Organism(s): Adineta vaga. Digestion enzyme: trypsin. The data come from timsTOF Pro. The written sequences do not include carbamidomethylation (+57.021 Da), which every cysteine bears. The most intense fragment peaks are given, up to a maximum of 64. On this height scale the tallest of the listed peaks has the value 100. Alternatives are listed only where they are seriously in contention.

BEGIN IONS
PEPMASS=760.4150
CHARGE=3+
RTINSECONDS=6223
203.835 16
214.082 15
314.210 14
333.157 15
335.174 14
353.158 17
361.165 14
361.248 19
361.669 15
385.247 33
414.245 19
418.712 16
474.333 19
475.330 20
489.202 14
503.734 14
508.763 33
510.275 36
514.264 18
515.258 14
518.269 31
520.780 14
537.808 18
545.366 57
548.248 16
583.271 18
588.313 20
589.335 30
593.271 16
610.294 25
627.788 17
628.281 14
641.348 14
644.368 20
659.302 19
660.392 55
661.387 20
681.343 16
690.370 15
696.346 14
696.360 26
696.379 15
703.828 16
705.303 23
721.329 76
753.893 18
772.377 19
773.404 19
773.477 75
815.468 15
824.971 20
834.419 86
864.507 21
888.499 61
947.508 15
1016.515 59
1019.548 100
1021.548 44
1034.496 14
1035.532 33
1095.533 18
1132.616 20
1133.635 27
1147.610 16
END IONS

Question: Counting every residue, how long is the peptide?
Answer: 20 residues in total.

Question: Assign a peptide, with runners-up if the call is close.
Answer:
- FQGPYQILSLLMDIDALITK	0.99

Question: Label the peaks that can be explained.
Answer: 1019.55 = y9, 834.42 = b7, 721.33 = b6, 773.48 = y7, 888.50 = y8, 1016.52 = b9-H2O, 545.37 = y5, 660.39 = y6, 510.28 = y9 2+, 1132.62 = y10, 361.25 = y3, 474.33 = y4, 593.27 = b5, 1147.61 = b10, 333.16 = b3, 947.51 = b8, 314.21 = internal ILS

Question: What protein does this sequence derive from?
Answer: Tryptophan 2,3-dioxygenase (BJG266_LOCUS35067, A0A813U5I6, Adineta steineri), residues 331 to 350.